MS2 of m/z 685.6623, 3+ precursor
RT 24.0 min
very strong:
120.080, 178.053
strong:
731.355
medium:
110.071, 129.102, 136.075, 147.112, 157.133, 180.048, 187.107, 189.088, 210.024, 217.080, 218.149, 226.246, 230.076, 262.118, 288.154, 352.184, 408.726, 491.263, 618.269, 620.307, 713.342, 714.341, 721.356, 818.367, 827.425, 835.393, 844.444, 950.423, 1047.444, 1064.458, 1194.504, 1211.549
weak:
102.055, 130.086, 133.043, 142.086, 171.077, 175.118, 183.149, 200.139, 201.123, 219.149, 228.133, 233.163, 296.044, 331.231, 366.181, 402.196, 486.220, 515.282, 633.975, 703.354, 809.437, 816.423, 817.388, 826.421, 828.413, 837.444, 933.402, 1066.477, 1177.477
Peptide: SETK[Carboxymethyl]NLLFNDNTEC[Carbamidomethyl]LAK (confidence 0.70)
Neutral mass: 2053.965 Da
Fragment assignments:
| m/z | ion |
|---|---|
| 147.112 | y_1 |
| 218.149 | y_2 |
| 331.231 | y_3 |
| 491.263 | y_4 |
| 620.307 | y_5 |
| 721.356 | y_6 |
| 835.393 | y_7 |
| 950.423 | y_8 |
| 1064.458 | y_9 |
| 1211.549 | y_10 |
| 217.080 | b_2 |
| 618.269 | b_5 |
| 731.355 | b_6 |
| 366.181 | b_6^2 |
| 844.444 | b_7 |
| 129.102 | y_1-H2O |
| 130.086 | y_1-NH3 |
| 200.139 | y_2-H2O |
| 201.123 | y_2-NH3 |
| 703.354 | y_6-H2O |
| 817.388 | y_7-H2O |
| 818.367 | y_7-NH3 |
| 933.402 | y_8-NH3 |
| 1047.444 | y_9-NH3 |
| 1194.504 | y_10-NH3 |
| 486.220 | b_4-H2O |
| 713.342 | b_6-H2O |
| 714.341 | b_6-NH3 |
| 826.421 | b_7-H2O |
| 827.425 | b_7-NH3 |
| 189.088 | a_2 |
| 228.133 | internal NL |
| 230.076 | internal ND |
| 262.118 | internal FN |
| 288.154 | internal TK[Carboxymethyl] |
| 402.196 | internal TK[Carboxymethyl]N |
| 515.282 | internal TK[Carboxymethyl]NL |
| 102.055 | imm E |
| 120.080 | imm F |
| 133.043 | imm C(cam) |

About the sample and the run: The sample was digested using trypsin. Spectrometer: Orbitrap Exploris 480.